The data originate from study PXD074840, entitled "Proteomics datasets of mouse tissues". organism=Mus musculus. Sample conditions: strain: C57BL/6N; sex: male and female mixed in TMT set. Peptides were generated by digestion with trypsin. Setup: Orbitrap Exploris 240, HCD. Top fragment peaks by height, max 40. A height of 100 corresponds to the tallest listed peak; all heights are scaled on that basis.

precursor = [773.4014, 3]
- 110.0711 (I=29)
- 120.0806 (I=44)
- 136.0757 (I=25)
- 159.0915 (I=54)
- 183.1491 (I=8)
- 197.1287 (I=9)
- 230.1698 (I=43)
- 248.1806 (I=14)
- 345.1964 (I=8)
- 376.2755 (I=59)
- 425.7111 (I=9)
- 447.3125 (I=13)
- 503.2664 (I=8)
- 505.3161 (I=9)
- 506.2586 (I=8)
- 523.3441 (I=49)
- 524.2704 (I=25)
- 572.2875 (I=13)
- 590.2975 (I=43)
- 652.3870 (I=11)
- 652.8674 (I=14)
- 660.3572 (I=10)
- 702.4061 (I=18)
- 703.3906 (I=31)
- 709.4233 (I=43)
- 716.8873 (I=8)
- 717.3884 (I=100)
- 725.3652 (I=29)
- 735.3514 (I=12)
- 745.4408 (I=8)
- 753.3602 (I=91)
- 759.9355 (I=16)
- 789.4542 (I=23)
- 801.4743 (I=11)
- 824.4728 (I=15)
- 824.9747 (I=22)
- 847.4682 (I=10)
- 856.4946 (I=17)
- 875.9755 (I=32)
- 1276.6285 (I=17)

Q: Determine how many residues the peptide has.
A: Peptide length = 15 residues.

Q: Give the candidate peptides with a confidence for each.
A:
1. (tmt)-SDASYPPITDWFWFK(tmt) (99%)

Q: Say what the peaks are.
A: 753.3602 -> b5 | 376.2755 -> y1 | 159.0915 -> W immonium | 523.3441 -> y2 | 120.0806 -> F immonium | 230.1698 -> tag ion | 590.2975 -> b4 | 709.4233 -> y3 | 725.3652 -> a5 | 136.0757 -> Y immonium | 524.2704 -> int PPITD | 1276.6285 -> b10 | 856.4946 -> y4 | 572.2875 -> b4-H2O | 735.3514 -> b5-H2O | 503.2664 -> b3

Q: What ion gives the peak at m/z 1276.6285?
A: The m/z 1276.6285 peak is b10, meaning the first 10 residues (SDASYPPITD), charge 1+.